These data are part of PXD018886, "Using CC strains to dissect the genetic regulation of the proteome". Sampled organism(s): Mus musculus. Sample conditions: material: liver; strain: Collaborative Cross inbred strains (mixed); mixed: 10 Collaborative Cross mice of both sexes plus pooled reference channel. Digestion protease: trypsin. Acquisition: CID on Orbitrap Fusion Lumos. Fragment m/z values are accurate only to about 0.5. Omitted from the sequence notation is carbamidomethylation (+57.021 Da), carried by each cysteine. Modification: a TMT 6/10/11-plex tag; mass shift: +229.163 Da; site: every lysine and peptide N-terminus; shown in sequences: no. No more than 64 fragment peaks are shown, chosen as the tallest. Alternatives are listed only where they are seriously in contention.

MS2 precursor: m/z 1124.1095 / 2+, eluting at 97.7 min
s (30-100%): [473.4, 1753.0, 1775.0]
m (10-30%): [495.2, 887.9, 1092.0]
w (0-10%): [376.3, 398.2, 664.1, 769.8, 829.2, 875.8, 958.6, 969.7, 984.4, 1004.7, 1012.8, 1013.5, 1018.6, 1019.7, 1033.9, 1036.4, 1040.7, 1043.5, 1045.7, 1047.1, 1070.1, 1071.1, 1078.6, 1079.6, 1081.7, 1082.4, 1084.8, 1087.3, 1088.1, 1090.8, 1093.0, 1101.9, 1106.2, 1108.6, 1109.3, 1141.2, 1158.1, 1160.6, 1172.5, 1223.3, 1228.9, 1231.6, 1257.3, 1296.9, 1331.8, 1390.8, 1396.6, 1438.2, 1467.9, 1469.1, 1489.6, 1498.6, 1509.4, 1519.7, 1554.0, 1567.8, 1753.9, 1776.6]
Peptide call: FGPYYTEPVIAGLDPK, carrying a sodium ion in place of a proton (+21.982 Da) at an undetermined site
Reliability: 90%
Alternative assignments: none
Protein: Proteasome subunit beta type-3 (Psmb3, Q9R1P1)
Organism: Mus musculus
Measured neutral mass: 2246.204 Da
Identified fragments: 376.3: y1, 473.4: y2, 958.6: b6, 1045.7: y8-H2O, 1087.3: b7, 1160.6: y9, 1390.8: y11, 1396.6: b10, 1467.9: b11, 1554.0: y12, 1775.0: b14